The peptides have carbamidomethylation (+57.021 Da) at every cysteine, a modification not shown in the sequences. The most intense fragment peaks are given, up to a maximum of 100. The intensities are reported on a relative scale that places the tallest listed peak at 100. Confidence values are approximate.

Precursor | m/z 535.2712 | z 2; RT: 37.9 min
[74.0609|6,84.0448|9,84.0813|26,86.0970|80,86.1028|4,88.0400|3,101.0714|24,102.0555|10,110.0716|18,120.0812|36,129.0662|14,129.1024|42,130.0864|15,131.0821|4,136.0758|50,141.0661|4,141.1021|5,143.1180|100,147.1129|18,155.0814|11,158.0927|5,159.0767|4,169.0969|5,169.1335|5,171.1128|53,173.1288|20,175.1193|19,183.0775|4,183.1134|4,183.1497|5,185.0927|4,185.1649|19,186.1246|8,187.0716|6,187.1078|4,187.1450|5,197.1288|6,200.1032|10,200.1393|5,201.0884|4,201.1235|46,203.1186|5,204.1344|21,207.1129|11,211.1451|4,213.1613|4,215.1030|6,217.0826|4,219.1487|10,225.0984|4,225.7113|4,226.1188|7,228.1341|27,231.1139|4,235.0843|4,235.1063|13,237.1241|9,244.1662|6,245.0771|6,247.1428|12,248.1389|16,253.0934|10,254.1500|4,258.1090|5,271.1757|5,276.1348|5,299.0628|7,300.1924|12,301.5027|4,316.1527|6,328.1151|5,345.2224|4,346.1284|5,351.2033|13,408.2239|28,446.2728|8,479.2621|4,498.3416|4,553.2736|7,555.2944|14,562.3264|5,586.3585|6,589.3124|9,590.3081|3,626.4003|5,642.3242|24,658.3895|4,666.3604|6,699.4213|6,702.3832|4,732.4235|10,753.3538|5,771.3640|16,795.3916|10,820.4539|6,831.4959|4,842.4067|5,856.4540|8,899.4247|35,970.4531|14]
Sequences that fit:
- VAGAESFGFGK (prob. 99%)
Modifications: none; Mass error: +3.6 ppm; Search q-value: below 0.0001; Precursor neutral mass: 1068.528 Da; Order not fixed by the main ion series: V1-A2
Peak identities:
- 84.04: Imm-E-H2O
- 84.08: Imm-K-NH3
- 102.06: Imm-E
- 120.08: Imm-F
- 129.10: y1-H2O
- 130.09: y1-NH3
- 143.12: a2
- 147.11: y1
- 171.11: b2
- 186.12: y2-H2O
- 187.11: y2-NH3
- 200.10: int AGA
- 200.14: a3
- 204.13: y2
- 228.13: b3
- 258.11: int GAE
- 351.20: y3
- 408.22: y4
- 555.29: y5
- 642.32: y6
- 753.35: y7-H2O
- 771.36: y7
- 842.41: y8
- 899.42: y9

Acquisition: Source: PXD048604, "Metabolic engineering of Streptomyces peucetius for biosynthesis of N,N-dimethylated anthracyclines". Species sampled: Streptomyces peucetius subsp. caesius. Digestion protease: trypsin. The instrument in this experiment was Q Exactive HF; ions were fragmented by HCD.